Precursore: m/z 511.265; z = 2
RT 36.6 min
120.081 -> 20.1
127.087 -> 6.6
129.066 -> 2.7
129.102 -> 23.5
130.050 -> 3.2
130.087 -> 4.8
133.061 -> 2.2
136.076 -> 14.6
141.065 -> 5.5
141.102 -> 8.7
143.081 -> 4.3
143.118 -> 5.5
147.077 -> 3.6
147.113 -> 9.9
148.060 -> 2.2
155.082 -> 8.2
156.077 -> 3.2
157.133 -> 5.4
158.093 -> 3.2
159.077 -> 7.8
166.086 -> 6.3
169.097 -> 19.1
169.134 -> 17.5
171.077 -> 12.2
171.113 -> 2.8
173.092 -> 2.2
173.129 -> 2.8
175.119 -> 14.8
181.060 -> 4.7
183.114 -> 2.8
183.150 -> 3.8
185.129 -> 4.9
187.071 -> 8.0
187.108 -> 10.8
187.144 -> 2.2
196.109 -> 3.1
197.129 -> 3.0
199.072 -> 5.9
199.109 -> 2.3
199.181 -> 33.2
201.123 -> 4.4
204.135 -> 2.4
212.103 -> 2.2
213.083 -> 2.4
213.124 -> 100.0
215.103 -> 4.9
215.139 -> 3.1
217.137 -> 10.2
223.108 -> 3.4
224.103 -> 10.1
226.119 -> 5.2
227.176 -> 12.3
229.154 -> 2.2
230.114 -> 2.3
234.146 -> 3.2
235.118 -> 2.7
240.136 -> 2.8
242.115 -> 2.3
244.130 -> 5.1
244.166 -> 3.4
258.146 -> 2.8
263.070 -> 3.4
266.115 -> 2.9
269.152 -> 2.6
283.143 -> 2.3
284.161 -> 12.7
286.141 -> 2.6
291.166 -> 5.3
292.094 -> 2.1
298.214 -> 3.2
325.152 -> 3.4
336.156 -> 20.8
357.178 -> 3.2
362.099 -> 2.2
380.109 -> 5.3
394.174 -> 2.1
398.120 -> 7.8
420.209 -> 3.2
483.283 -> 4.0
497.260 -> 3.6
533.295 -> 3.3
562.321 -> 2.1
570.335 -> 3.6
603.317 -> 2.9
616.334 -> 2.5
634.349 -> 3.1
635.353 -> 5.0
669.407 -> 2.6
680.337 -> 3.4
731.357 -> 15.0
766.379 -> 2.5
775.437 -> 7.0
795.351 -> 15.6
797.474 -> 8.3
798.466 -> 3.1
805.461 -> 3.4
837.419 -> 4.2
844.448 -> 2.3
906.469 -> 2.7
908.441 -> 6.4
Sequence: LIDM[+15.9949]LESGK (confidence 0.99)
Modifications: oxidation on M4
Chemical formula: C43H76N10O16S
Monoisotopic mass: 1020.5161 Da
Backbone bonds with an ion: 8 of 8
Source protein: RNA helicase (DBP2, A0ABP0D544)
Precursor neutral mass: 1020.515 Da
Stretches of unproven order: none
Peaks accounted for: [(147.113, "y1"), (204.135, "y2"), (291.166, "y3"), (420.209, "y4"), (533.295, "y5"), (680.337, "y6"), (795.351, "y7"), (908.441, "y8"), (227.176, "b2"), (731.357, "b6"), (129.102, "y1-H2O"), (130.087, "y1-NH3"), (187.108, "y2-NH3"), (258.146, "y5-H2O++"), (616.334, "y6-CH4SO"), (844.448, "y8-CH4SO"), (199.181, "a2")]

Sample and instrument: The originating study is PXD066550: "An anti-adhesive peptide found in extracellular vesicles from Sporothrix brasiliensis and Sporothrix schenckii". Taxon: Sporothrix sp. The protease used was trypsin. Instrument and fragmentation method: Orbitrap Exploris 480, HCD.